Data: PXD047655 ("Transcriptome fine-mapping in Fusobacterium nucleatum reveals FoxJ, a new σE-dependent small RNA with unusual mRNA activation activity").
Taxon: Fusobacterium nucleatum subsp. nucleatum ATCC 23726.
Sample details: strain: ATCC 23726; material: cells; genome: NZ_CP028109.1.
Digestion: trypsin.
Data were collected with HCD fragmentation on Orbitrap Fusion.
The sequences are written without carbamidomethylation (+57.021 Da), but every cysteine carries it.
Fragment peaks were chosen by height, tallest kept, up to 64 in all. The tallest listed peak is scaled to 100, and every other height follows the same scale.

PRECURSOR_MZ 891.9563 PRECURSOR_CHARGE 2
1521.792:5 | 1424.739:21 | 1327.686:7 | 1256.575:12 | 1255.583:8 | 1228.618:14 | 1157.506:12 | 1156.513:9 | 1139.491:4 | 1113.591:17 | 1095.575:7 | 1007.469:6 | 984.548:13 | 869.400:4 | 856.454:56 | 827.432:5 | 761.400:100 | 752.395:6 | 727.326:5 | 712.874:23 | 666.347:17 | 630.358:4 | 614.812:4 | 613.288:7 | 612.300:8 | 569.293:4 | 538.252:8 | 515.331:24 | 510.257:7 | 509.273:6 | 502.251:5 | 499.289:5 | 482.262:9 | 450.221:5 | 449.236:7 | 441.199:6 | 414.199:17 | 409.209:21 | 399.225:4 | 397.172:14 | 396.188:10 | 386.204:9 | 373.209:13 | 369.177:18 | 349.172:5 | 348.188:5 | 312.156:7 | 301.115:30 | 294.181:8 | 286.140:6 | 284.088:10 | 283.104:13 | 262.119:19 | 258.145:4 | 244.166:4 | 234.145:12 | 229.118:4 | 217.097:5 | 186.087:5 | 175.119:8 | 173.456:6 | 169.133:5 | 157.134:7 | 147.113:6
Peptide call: FNPPVDEKPEDLVQR (firm, 99%)
Formula: C79H123N21O26
Calculated mass: 1781.8948 Da
Backbone bonds with an ion: 10 of 14
Protein match: Adenylate kinase (adk, Q8RE31)
Residues: 144-158
Organism: Fusobacterium nucleatum
Residues the ladder does not order: F1-N2, P9-E10, L12-Q14
Peak annotations: 175.119 y1, 515.331 y4, 630.358 y5, 856.454 y7, 984.548 y8, 1113.591 y9, 1228.618 y10, 614.812 y10^2+, 1327.686 y11, 1424.739 y12, 712.874 y12^2+, 1521.792 y13, 761.400 y13^2+, 262.119 b2, 1095.575 y9-H2O, 752.395 y13-H2O^2+, 229.118 internal DL, 258.145 internal EK, 294.181 internal PPV, 312.156 internal PVD, 409.209 internal PPVD, 441.199 internal PVDE, 538.252 internal PPVDE, 569.293 internal PVDEK, 666.347 internal PPVDEK
Further peaks fit a co-eluting peptide: QGDLIVGTEAADYTNSK (2+), giving 147.113 y1, 186.087 b2, 234.145 y2, 301.115 b3, 348.188 y3, 414.199 b4, 449.236 y4, 612.300 y5, 727.326 y6, 869.400 y8, 1156.513 y11, 1255.583 y12